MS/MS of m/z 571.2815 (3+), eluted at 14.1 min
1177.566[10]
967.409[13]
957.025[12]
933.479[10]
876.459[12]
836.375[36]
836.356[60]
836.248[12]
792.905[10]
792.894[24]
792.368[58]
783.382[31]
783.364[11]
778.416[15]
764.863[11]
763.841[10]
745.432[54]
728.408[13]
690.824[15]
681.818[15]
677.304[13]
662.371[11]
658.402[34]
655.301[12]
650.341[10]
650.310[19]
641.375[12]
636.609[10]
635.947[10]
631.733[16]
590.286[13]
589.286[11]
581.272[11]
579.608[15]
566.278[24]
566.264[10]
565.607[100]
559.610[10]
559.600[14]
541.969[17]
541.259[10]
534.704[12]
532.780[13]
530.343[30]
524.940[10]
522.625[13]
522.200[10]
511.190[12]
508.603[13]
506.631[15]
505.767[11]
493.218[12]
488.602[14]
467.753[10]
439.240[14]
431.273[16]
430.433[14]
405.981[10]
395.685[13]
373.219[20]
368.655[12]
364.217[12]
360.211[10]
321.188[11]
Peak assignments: 431.273 -> y3+, 530.343 -> y4+, 658.402 -> y5+, 745.432 -> y6+, 373.219 -> y6++, 876.459 -> y7+, 1177.566 -> y10+, 589.286 -> y10++, 792.368 -> y14++, 836.356 -> b8+, 967.409 -> b9+, 783.382 -> b14++, 641.375 -> y5-NH3+, 321.188 -> y5-NH3++, 728.408 -> y6-NH3+, 364.217 -> y6-H2O++, 681.818 -> y12-NH3++, 783.364 -> y14-H2O++, 565.607 -> parent-NH3+++
Likeliest peptide: KGFAMDEGMSQVRKQ
Probability: 99%
Competing matches: none found
Chemical formula: C71H118N22O23S2; Theoretical neutral mass: 1710.8182 Da; Mass error: +2.6 ppm; Share of listed intensity explained: 47%; Bond coverage: 8 of 14; Order taken from the database: G2-M5, D6-G8, R13-K14

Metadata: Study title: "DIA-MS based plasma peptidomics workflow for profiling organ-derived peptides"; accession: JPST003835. Sample organism: Mus musculus. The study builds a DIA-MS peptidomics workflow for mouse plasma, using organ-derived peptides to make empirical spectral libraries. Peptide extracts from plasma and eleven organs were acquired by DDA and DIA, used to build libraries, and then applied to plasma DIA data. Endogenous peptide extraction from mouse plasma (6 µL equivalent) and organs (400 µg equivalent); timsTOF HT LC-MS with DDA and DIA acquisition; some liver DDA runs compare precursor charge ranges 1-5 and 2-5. The sample: material: muscle; extract: endogenous peptide extract. Keep in mind that nobody digested this sample with a protease before measuring it. Spectra were acquired on timsTOF HT.